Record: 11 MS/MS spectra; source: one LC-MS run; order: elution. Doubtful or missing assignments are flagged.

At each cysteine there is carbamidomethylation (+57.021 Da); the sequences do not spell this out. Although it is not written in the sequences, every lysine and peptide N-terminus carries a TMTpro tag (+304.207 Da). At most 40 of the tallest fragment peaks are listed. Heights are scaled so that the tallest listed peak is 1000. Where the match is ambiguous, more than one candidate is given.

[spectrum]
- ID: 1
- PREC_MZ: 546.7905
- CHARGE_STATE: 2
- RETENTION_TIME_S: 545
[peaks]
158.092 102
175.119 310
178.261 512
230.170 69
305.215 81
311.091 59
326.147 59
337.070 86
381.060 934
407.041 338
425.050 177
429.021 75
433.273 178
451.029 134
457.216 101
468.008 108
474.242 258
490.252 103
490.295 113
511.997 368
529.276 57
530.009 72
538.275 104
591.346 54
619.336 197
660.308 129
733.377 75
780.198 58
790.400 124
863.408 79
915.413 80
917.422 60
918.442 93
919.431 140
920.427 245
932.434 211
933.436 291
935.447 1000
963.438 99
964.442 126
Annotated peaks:
175.119  y1
474.242  y4
660.308  y6
433.273  b1
490.295  b2
619.336  b3
733.377  b4
790.400  b5
158.092  y1-NH3
457.216  y4-NH3
591.346  a3
538.275  prec-NH3^2
305.215  tag ion
ID: QGENGQR, 85%
Chemical formula: C37[13C]7H74N14[15N]2O16
Matched intensity: 24%

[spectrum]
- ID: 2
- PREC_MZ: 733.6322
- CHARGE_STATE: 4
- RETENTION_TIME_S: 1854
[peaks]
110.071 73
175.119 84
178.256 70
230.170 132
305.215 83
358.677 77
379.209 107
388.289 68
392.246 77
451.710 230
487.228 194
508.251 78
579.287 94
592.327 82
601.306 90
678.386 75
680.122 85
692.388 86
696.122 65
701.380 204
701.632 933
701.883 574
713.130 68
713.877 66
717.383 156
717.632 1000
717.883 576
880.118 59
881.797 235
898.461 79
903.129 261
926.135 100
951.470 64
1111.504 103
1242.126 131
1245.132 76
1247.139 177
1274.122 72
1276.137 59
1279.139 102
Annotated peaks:
175.119  y1
379.209  y3
508.251  y4
392.246  b1
592.327  b3
692.388  b7^2
717.632  prec-CH4SO^4
305.215  tag ion
717.883  prec-CH4SO^4+i
ID: SAETEKEM[Oxidation]ANM[Oxidation]KEEFGR, 90%
Chemical formula: C105[13C]21H206N26[15N]6O42S2
Matched intensity: 31%

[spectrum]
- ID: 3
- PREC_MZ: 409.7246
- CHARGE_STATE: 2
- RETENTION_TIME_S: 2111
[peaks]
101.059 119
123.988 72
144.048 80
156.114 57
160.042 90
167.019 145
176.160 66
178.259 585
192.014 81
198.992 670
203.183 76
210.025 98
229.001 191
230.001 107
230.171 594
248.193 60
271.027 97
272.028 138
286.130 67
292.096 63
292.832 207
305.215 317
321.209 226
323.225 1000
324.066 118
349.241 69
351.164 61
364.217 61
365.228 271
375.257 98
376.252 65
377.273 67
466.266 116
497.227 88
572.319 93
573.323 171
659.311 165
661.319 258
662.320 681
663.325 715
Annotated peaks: nothing assigned
ID: no confident match

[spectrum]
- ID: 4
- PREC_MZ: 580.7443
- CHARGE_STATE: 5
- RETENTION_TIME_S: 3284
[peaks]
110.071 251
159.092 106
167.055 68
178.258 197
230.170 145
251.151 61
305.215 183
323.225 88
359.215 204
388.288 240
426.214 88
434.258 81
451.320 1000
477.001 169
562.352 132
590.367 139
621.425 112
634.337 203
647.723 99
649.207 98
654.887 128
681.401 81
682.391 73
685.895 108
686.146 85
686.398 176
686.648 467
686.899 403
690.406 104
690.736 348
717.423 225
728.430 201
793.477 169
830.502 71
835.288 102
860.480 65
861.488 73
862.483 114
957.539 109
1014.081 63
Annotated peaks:
451.320  y1
717.423  y3
359.215  y3^2
830.502  y4
434.258  b1
634.337  b3
590.367  b5^2
654.887  b6^2
690.406  b7^2
647.723  b9^3
690.736  b10^3
728.430  b11^3
562.352  y2-H2O
681.401  b7-H2O^2
251.151  internal LH
110.071  immonium H
305.215  tag ion
ID: EAELKEAEKELHEK, 99%
Chemical formula: C104[13C]28H219N23[15N]8O39
Matched intensity: 51%

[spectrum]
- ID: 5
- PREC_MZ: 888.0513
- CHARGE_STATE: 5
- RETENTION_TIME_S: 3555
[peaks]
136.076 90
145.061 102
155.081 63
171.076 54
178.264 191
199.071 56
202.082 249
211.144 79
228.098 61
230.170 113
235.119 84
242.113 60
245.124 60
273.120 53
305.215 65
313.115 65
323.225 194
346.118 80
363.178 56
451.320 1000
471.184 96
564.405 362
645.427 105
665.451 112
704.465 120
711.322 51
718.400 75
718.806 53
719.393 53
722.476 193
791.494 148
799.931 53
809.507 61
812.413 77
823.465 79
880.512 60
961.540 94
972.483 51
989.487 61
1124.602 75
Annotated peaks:
451.320  y1
564.405  y2
665.451  y3
722.476  y4
809.507  y5
704.465  y4-H2O
791.494  y5-H2O
145.061  internal GS
155.081  internal GP
202.082  internal GGS
211.144  internal PL
235.119  internal PH
242.113  internal GPS
273.120  internal GGAS
346.118  internal CGQ
363.178  internal PHQ
136.076  immonium Y
305.215  tag ion
ID: SGGASEPLLPHQPSLETQLYCGQAEGGSEGPSTSGTLK, 60%

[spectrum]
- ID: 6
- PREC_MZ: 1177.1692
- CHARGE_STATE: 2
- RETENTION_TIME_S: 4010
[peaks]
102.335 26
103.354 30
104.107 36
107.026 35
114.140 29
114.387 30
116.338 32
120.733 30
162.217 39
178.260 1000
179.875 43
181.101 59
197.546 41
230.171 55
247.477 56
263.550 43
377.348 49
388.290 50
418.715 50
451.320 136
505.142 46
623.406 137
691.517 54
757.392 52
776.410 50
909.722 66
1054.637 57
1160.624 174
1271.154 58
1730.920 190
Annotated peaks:
451.320  y1
623.406  y3
776.410  b4
1160.624  b7
1730.920  b13
ID: QEVDRLDASAILDTAK, 90%
Chemical formula: C89[13C]14H175N23[15N]4O34
Matched intensity: 25%

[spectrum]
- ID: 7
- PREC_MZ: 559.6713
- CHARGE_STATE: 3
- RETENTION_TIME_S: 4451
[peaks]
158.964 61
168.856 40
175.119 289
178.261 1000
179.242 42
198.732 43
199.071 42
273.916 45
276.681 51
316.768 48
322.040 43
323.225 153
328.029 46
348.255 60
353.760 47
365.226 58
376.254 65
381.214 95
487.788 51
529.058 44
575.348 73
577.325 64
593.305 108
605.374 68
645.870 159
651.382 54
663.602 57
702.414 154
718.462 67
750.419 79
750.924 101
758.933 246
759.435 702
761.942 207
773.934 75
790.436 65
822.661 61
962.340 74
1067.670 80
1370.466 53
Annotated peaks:
175.119  y1
605.374  y5
718.462  y6
651.382  y11^2
376.254  b1
593.305  b3
645.870  b9^2
702.414  b10^2
1067.670  y9-NH3
348.255  a1
ID: AGCPIRLFAIVR, 95%
Chemical formula: C70[13C]7H130N20[15N]2O17S
Matched intensity: 23%

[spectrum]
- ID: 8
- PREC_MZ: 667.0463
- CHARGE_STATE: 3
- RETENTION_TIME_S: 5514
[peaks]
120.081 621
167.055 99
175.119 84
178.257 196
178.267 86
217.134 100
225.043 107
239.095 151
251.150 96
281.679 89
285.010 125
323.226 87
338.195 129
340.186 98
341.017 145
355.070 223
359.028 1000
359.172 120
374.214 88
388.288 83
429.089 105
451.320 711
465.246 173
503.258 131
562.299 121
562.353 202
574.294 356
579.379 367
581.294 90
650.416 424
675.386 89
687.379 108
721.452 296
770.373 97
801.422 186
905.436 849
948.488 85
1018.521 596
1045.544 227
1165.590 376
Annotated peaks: nothing assigned
ID: no reliable match

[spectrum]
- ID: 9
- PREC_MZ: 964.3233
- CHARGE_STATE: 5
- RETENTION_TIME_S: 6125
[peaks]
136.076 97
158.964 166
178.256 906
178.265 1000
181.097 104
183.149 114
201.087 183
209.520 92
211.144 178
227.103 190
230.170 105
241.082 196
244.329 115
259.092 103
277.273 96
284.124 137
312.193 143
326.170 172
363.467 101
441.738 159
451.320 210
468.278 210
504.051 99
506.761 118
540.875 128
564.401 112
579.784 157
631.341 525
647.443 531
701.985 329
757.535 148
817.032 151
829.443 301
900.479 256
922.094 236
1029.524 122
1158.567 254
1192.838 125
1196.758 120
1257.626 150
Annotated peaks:
451.320  y1
647.443  y3
1192.838  y5
701.985  y7^2
817.032  y9^2
922.094  y11^2
468.278  b1
631.341  b2
829.443  b4
900.479  b5
1029.524  b6
1158.567  b7
1257.626  b8
183.149  internal PL-CO
201.087  internal AE
211.144  internal PL
227.103  internal PE
241.082  internal EE-H2O
259.092  internal EE
284.124  internal GPE
312.193  internal PLT
326.170  internal PEV
136.076  immonium Y
ID: YYPTAEEVYGPEVETIVQEEDTQPLTEPIIKPVK, 90%
Chemical formula: C202[13C]21H349N41[15N]6O69
Matched intensity: 57%

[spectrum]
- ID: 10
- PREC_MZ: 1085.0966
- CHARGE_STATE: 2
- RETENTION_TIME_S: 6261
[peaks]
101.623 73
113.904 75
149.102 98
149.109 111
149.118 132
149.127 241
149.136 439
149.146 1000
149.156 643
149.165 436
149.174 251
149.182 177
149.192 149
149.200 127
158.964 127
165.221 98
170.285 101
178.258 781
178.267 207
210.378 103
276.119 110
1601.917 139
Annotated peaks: nothing assigned
ID: not identified

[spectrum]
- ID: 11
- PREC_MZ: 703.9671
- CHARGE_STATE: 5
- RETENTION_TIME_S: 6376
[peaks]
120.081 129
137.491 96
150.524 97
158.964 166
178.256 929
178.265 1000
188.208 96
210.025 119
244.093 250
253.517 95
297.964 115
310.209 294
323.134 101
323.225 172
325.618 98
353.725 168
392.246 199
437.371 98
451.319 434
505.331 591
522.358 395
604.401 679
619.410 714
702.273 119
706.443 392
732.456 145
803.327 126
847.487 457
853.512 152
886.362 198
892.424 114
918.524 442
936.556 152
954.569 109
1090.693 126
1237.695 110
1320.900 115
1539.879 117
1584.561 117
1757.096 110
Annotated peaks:
451.319  y1
522.358  y2
619.410  y3
310.209  y3^2
706.443  y4
353.725  y4^2
853.512  y5
392.246  b1
505.331  b2
604.401  b3
732.456  b4
847.487  b5
918.524  b6
936.556  y6-H2O
244.093  internal QD
120.081  immonium F
ID: SLVQDAPLSDCTETIEGLAEQTFSPAK, 90%
Chemical formula: C140[13C]14H249N33[15N]4O53S
Matched intensity: 55%

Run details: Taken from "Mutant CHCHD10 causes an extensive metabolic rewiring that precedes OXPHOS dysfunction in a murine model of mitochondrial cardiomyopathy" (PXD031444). Source species: Mus musculus. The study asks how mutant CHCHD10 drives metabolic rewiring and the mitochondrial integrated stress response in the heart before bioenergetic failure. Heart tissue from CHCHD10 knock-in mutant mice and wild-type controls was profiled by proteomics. Conditions of this sample: material: heart. Proteolysis was carried out with trypsin. MS instrument: Orbitrap Fusion Lumos | fragmentation: HCD.